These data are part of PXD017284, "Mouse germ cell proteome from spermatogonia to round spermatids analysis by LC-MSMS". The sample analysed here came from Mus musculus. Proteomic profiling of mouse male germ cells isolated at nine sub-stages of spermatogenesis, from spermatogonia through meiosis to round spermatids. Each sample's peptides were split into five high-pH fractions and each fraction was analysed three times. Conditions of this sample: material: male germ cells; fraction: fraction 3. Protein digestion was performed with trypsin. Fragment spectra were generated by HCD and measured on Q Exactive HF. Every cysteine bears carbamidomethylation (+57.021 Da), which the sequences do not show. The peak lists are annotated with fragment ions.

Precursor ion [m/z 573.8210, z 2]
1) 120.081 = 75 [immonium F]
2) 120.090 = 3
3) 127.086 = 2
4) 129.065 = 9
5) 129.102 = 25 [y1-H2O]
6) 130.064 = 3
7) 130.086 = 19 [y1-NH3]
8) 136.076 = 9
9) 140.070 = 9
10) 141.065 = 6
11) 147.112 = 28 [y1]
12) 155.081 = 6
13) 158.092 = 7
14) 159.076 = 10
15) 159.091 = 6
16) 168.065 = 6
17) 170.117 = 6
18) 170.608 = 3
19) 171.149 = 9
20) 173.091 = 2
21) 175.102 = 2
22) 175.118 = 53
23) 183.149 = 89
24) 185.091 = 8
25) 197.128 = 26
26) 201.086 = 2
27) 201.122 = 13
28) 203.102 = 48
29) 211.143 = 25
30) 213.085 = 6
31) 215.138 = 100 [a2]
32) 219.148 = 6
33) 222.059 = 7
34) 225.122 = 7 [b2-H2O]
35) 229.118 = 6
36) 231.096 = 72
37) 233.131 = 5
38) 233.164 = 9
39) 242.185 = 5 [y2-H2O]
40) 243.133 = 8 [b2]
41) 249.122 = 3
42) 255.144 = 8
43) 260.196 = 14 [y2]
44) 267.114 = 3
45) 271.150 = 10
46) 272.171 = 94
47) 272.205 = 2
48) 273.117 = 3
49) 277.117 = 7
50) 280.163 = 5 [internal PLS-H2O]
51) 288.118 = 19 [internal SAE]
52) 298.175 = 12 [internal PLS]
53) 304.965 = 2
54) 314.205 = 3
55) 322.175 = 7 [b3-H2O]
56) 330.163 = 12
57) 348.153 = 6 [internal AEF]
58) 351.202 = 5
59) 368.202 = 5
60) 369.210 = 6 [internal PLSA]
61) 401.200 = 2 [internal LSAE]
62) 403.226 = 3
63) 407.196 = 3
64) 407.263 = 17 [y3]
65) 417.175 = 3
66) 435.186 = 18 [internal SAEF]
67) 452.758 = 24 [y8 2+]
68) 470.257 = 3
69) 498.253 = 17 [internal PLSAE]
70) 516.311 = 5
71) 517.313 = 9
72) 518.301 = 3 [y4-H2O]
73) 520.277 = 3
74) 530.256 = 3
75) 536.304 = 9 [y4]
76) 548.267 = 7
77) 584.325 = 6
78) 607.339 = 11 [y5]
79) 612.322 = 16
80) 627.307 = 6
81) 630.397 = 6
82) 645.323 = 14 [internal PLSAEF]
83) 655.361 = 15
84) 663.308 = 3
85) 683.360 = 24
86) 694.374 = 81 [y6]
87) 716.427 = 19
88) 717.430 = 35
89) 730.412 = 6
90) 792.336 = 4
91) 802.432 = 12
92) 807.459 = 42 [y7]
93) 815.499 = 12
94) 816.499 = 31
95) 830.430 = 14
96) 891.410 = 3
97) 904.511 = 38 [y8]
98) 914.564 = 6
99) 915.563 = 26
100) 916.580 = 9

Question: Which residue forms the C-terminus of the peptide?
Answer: Lysine (K)

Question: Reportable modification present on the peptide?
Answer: Negative.

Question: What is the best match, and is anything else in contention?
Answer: ELPLSAEFLK (prob. 99%)
Probable second peptide in the scan: TEVVSLLLDR [z=2] - y1 at 175.118 | b2 at 231.096 | b3 at 330.163 | y3 at 403.226 | y4 at 516.311 | y6 at 716.427 | y7 at 815.499 | y8 at 914.564